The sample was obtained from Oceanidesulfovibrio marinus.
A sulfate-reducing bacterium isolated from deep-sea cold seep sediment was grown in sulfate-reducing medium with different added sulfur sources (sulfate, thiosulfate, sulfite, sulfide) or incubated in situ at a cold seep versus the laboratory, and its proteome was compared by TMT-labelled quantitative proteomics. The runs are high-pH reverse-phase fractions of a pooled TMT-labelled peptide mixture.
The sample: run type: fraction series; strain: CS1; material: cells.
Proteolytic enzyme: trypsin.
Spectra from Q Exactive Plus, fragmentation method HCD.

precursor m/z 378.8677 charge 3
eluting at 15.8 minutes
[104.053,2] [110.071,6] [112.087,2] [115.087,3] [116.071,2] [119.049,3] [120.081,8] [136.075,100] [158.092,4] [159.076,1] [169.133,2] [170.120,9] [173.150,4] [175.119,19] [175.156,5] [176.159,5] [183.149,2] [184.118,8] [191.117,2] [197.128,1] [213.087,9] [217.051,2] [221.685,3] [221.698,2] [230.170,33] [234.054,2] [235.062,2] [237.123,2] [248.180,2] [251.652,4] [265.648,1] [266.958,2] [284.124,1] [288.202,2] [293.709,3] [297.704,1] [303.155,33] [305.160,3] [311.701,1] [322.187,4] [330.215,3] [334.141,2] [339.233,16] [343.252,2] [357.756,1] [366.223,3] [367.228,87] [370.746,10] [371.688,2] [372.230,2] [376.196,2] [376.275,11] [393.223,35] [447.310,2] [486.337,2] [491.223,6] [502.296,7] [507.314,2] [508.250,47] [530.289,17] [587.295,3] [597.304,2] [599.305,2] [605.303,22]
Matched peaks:
y1 175.119
y2 322.187
y3 393.223
y4 508.250
y5 605.303
y5++ 303.155
b1 367.228
b1++ 184.118
b2 530.289
b2++ 265.648
b4++ 371.688
y1-NH3 158.092
y2-NH3 305.160
y3-NH3 376.196
y4-NH3 491.223
a1 339.233
a2 502.296
internal-PN(deam) 213.087
internal-PN(deam)A 284.124
internal-N(deam)AF 334.141
immonium H 110.071
immonium R-NH3 112.087
immonium F 120.081
immonium Y 136.075
whole tag 230.170
Hits:
#1 (tmt)-HYPN(deam)AFR (confidence 99%)
Modified residues: a TMT 6/10/11-plex tag on the N-terminus and deamidation on N4; Precursor error: -0.7 ppm; Backbone bonds with an ion: 6 of 6; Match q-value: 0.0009; Taxon: Oceanidesulfovibrio marinus; Order not shown by the fragments: none